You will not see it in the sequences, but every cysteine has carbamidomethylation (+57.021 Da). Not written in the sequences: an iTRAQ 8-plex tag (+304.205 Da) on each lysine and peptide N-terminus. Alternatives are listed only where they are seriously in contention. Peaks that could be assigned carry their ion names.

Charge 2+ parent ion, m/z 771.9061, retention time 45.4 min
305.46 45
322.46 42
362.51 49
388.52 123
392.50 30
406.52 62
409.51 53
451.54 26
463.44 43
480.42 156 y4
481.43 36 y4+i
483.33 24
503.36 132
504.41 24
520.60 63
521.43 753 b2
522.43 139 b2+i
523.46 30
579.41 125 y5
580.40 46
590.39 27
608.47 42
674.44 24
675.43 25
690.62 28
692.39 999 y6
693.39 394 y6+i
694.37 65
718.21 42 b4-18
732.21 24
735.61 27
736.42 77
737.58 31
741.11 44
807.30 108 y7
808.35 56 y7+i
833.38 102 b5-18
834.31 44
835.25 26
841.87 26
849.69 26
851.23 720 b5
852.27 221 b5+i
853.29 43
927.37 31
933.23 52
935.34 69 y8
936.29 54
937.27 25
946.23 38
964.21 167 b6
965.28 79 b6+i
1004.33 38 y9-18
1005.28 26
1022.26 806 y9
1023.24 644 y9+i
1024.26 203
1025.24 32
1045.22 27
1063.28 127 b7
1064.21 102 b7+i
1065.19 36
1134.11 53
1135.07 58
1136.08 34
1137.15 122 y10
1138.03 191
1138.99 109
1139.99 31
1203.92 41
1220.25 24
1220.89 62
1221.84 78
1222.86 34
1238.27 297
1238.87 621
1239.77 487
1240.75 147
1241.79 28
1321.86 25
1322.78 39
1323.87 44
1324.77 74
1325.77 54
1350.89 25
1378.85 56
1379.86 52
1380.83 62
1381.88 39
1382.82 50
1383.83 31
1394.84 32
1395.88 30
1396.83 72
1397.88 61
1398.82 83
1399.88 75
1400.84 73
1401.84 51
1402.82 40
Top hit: TDSQDLVASFR
Confidence: firm
Also possible: none found
Modifications: only the fixed ones | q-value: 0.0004 | From protein: Retinoblastoma-binding protein 5 (Rbbp5, A6IC52) | Protein positions: 180-190 | Measured neutral mass: 1541.798 Da

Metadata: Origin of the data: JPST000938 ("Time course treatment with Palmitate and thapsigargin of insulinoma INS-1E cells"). The sample derives from Rattus rattus. Recorded for this sample: material: INS-1E insulinoma cells; strain: INS-1E. Digestion was done with trypsin. Spectra were acquired by CID fragmentation; the instrument was LTQ Orbitrap Velos. Fragments were measured at unit resolution, so match them within 0.5 m/z.